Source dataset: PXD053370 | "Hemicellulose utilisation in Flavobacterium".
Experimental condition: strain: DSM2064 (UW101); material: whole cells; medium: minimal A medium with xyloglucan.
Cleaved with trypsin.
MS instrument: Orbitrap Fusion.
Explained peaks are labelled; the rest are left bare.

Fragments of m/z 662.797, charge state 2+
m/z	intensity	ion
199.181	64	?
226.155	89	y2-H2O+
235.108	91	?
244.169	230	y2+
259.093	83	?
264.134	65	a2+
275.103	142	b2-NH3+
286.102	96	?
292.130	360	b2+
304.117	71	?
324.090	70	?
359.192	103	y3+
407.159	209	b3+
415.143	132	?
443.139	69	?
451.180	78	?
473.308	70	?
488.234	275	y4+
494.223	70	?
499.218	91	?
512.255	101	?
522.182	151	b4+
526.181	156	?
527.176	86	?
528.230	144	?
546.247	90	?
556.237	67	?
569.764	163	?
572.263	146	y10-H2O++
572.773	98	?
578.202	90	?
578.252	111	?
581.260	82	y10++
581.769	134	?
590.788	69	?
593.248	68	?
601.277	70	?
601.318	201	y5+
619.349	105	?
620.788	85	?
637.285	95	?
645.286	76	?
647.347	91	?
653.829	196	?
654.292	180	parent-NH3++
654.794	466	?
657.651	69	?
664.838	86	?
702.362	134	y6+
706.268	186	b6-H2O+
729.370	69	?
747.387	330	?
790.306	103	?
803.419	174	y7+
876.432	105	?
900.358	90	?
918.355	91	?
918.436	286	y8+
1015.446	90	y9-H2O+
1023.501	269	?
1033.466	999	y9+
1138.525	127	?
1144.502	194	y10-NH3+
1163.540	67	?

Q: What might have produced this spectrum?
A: YQDDTTIEDPK (99%)

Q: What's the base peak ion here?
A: At m/z 1033.466: y9+, corresponding to the last 9 residues (DDTTIEDPK), charge 1+.

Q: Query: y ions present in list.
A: y2, y3, y4, y5, y6, y7, y8, y9 and y10.

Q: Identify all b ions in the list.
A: b2, b3 and b4.

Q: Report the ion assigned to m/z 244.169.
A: m/z 244.169 is identified as y2+, representing the last 2 residues (PK), charge 1+.